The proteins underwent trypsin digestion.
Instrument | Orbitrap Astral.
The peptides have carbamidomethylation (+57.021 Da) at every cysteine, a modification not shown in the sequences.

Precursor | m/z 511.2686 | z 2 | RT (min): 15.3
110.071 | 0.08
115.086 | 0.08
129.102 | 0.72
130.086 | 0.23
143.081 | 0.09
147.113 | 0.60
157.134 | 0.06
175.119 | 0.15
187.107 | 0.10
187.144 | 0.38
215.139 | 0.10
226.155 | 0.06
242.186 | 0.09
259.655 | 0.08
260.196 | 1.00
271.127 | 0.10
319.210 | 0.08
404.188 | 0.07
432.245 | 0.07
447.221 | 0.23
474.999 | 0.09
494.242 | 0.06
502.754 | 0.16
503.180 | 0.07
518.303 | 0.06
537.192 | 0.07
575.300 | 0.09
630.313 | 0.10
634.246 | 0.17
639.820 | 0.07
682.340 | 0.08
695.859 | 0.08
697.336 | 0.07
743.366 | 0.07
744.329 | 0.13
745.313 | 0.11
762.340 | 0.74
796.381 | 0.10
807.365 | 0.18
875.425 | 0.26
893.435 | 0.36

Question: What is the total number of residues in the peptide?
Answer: The peptide has 9 residues.

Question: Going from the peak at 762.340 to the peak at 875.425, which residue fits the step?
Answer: The difference is 113.085, which corresponds to leucine or isoleucine (L/I), residue mass 113.084.

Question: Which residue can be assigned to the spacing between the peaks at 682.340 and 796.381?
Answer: The peaks are 114.041 apart, matching asparagine (N) with residue mass 114.043.

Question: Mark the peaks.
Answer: y2 = 260.196, b7 = 762.340, y1-H2O = 129.102, y1 = 147.113, y8 = 893.435, b8 = 875.425, y1-NH3 = 130.086, y8++ = 447.221, PNSYGD internal = 634.246, parent-NH3++ = 502.754, b7-H2O = 744.329, b7-NH3 = 745.313, y7 = 796.381, y2-H2O = 242.186, y6 = 682.340, y4 = 432.245, b2 = 226.155

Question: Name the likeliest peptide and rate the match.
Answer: KPNSYGDIK
Confidence: 99%

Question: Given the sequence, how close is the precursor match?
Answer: That is an error of -1.3 ppm, since the calculated m/z is 511.2693.

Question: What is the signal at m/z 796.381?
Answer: That peak, m/z 796.381, is y7: the last 7 residues (NSYGDIK), charge 1+.